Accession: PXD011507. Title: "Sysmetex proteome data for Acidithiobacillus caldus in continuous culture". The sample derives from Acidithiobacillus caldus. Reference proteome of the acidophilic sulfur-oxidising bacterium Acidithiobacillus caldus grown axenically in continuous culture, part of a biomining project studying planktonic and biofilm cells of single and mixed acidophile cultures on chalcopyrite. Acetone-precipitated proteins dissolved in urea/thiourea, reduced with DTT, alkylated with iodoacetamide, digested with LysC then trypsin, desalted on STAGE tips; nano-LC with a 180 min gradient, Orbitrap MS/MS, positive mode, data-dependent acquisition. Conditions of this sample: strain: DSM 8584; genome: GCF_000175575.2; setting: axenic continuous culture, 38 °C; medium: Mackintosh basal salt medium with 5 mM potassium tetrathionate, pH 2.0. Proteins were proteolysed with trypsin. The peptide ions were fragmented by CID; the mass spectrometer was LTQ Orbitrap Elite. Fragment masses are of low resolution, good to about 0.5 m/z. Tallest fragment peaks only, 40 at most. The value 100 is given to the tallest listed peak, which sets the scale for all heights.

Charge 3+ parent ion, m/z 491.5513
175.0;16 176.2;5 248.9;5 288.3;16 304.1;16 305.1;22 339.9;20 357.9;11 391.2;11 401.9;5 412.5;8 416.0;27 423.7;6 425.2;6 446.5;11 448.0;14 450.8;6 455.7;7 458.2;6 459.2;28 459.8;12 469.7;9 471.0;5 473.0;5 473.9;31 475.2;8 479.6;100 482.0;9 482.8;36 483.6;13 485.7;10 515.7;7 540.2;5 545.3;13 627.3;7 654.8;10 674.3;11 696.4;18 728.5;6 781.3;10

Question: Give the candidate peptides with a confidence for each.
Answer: RQMEEATSDYDK
Estimated probability: 99%
Competing matches: none found

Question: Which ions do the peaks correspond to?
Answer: [(545.3, "b_4"), (674.3, "b_5"), (654.8, "b_11-18(2+)"), (485.7, "precursor-18(3+)"), (455.7, "y_8-18(2+)"), (515.7, "b_9-18(2+)"), (627.3, "y_5"), (423.7, "b_7(2+)"), (458.2, "b_8-18(2+)"), (425.2, "y_3"), (540.2, "y_4")]

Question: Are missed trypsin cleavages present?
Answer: Cleavage was missed after R1, for a total of 1.